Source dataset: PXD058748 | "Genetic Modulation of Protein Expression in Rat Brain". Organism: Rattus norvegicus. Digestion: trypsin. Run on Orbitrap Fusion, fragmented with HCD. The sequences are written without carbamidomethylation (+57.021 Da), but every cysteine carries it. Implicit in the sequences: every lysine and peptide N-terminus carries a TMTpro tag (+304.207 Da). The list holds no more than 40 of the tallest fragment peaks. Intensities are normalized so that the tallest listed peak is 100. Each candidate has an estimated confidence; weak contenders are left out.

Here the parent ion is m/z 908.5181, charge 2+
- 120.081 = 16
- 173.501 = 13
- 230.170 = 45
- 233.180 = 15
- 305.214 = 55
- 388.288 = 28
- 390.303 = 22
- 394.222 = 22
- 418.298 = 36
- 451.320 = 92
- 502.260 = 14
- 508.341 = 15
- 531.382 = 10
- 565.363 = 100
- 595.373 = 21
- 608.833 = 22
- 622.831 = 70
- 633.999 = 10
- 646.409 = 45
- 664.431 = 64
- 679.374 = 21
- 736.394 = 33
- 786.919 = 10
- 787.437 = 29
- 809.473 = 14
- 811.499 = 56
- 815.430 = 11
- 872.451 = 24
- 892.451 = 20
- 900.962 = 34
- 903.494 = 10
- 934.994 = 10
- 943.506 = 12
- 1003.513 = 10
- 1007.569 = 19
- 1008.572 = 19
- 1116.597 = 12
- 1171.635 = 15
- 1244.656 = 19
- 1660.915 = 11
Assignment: ILDYPSEVSGK
Confidence: 99%
Modified residues: only the fixed ones | Chemical formula: C70[13C]14H136N14[15N]4O25 | Theoretical neutral mass: 1815.0275 Da | Cleavages seen: 7 of 10 | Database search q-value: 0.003 | Measured neutral mass: 1815.022 Da
Peak labels: intact tag (305.214); a1 (390.303); b1 (418.298); y1 (451.320); y2 (508.341); b2 (531.382); y3 (595.373); b3 (646.409); b4 (809.473); y7 (1007.569); y7 isotope (1008.572)